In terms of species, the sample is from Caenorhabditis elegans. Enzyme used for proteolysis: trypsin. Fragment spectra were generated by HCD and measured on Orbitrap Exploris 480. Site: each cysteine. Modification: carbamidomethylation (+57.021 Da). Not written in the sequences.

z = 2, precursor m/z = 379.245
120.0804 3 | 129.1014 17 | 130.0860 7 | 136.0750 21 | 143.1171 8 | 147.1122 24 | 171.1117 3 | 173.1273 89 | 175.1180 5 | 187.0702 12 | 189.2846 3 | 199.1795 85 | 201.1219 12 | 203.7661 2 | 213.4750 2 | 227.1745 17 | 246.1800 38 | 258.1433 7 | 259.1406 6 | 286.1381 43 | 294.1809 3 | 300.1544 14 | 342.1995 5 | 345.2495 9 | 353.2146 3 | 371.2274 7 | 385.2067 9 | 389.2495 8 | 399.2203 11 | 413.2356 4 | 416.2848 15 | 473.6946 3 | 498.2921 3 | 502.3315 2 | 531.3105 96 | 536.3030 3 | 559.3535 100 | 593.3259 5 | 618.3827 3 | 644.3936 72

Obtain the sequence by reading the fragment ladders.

From precursor m/z 379.245 and charge 2+, the neutral mass comes to 756.475 Da.

Here is the y series, read from the C-terminus and starting from water plus a proton (19.018):
y1 147.1122: +128.0944 = K
y2 246.1800: +99.0678 = V
y3 345.2495: +99.0695 = V
y4 416.2848: +71.0353 = A
y5 531.3105: +115.0257 = D
y6 644.3936: +113.0831 = L/I
Delta mass, final y ion to intact peptide (MH+): 113.09 = L/I

Reading the b ions from the N-terminus, with a proton (1.007) as the start:
b2 227.1745: +226.1672 = maybe L/I + L/I
b3 342.1995: +115.0250 = D
b4 413.2356: +71.0361 = A
How far from the last b ion to MH+ minus water? 326.24 = an unread stretch

Calculated mass 756.475 Da; matched peptide LLDAVVK. The steps do not tell L from I, so the letters chosen there are not shown by the ladders.

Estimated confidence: confident, 99%
Peak labels: 147.1122 [y1]; 246.1800 [y2]; 345.2495 [y3]; 416.2848 [y4]; 531.3105 [y5]; 644.3936 [y6]; 227.1745 [b2]; 342.1995 [b3]; 413.2356 [b4]; 129.1014 [y1-H2O]; 130.0860 [y1-NH3]; 199.1795 [a2]; 143.1171 [int. AV-CO]; 171.1117 [int. AV]; 187.0702 [int. DA]; 286.1381 [int. DAV]; 300.1544 [int. LDA]; 385.2067 [int. DAVV]; 399.2203 [int. LDAV]